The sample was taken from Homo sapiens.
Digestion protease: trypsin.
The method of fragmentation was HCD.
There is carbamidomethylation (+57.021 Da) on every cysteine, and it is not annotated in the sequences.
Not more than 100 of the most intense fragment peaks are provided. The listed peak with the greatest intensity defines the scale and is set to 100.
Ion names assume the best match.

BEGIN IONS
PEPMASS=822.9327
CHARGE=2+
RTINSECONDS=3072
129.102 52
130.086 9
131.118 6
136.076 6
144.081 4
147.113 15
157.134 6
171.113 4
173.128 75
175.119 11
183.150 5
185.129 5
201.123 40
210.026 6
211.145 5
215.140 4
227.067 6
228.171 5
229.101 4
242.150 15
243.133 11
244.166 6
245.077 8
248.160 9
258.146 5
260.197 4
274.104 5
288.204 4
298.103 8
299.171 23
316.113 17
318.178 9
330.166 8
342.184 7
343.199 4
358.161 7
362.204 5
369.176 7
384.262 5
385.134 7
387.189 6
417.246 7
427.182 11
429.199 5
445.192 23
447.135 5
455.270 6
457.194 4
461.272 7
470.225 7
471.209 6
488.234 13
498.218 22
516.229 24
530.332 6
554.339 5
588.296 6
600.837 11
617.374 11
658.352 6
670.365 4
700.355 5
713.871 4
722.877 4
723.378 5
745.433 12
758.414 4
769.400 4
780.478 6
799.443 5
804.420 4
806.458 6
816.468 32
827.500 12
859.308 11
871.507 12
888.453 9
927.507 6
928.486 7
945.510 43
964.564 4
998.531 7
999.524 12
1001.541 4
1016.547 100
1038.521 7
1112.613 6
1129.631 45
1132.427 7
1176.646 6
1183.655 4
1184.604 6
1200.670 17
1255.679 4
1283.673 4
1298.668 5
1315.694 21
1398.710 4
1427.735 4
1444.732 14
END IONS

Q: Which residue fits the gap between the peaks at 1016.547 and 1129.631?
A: Gap 113.084: leucine or isoleucine (L/I), residue mass 113.084.

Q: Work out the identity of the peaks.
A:
147.113,y1
248.160,y2
362.204,y3
461.272,y4
617.374,y5
745.433,y6
816.468,y7
945.510,y8
1016.547,y9
1129.631,y10
1200.670,y11
600.837,y11^2+
1315.694,y12
658.352,y12^2+
1444.732,y13
722.877,y13^2+
201.123,b2
330.166,b3
445.192,b4
516.229,b5
700.355,b7
129.102,y1-H2O
130.086,y1-NH3
799.443,y7-NH3
927.507,y8-H2O
928.486,y8-NH3
998.531,y9-H2O
999.524,y9-NH3
1112.613,y10-NH3
1298.668,y12-NH3
713.871,y13-H2O^2+
427.182,b4-H2O
498.218,b5-H2O
173.128,a2
488.234,a5
157.134,internal AL-CO
185.129,internal AL
215.140,internal LE-CO
227.067,internal ED-H2O
243.133,internal LE
245.077,internal ED
298.103,internal EDA-H2O
316.113,internal EDA
358.161,internal LED
429.199,internal LEDA
455.270,internal AQRV
723.378,y13^2+ isotope

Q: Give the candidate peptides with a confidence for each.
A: SLEDALAEAQRVNTK
Reliability: 99%
Also possible: nothing close

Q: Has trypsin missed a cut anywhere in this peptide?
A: 1, located after R11.

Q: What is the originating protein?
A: Structural maintenance of chromosomes protein 2 (SMC2, O95347), residues 298 to 312.